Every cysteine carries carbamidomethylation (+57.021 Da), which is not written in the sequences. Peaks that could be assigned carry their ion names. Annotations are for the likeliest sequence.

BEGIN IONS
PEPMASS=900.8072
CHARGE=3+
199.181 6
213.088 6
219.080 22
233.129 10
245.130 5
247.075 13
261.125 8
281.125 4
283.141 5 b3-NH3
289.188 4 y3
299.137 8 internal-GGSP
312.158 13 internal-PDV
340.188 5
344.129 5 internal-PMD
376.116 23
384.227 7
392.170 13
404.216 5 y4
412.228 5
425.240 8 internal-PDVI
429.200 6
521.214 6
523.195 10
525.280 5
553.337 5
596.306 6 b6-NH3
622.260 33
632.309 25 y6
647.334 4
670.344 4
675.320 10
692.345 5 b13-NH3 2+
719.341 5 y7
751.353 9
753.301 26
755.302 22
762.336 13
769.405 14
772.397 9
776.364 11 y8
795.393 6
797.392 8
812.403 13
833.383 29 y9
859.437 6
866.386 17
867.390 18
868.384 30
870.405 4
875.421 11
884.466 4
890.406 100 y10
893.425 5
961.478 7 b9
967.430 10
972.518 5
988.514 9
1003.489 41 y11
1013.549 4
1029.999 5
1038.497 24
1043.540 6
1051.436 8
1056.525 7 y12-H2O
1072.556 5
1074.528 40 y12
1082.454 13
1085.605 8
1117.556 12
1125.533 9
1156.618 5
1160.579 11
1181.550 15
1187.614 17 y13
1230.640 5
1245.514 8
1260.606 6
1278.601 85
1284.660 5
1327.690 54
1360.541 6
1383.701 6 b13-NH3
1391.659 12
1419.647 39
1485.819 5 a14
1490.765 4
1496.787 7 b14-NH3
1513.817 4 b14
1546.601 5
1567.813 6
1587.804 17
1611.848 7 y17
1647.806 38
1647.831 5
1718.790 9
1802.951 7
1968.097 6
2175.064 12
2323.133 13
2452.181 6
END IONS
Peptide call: K[+43.0058]GAELANSFKPDVIIALGGGSPMDAAK
Match probability: 40%
Observed mass: 2699.400 Da

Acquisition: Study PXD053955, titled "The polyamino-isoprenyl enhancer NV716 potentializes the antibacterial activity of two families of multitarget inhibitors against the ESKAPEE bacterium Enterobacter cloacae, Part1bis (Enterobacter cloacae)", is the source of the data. Origin (species): Enterobacter cloacae. Cleaved with trypsin. Spectra were acquired on Q Exactive Plus. Multiply charged fragments may be listed at their singly charged m/z, since the data were charge-deconvoluted.